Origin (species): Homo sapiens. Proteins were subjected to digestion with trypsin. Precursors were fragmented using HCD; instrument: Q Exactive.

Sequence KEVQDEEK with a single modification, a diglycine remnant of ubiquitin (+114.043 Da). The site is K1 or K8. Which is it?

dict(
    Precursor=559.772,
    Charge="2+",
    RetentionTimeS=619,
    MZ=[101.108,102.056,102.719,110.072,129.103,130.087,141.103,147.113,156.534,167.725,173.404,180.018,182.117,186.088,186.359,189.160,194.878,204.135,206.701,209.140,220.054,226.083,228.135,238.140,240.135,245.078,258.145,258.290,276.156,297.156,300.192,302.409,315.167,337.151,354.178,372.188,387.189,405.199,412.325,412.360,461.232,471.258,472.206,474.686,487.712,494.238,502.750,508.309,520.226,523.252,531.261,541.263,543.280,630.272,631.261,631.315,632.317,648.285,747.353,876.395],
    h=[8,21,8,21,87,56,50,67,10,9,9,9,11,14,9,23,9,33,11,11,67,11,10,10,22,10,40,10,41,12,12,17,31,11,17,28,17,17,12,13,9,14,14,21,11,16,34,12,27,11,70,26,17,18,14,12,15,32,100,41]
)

The site of modification is K1; the peptide is K[+114.0429]EVQDEEK. The evidence from y1 at 147.113, y6 at 747.353 and y7 at 876.395 fits K1 and not K8.

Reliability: near certain, 99%
Marked peaks: imm. K = 101.108; imm. E = 102.056; y1-H2O = 129.103; y1-NH3 = 130.087; y1 = 147.113; y2-H2O = 258.145; y2 = 276.156; b2-H2O = 354.178; b2 = 372.188; y3-H2O = 387.189; y3 = 405.199; b3 = 471.258; EVQD internal = 472.206; y4 = 520.226; y5-H2O = 630.272; y5-NH3 = 631.261; y5 = 648.285; y6 = 747.353; y7 = 876.395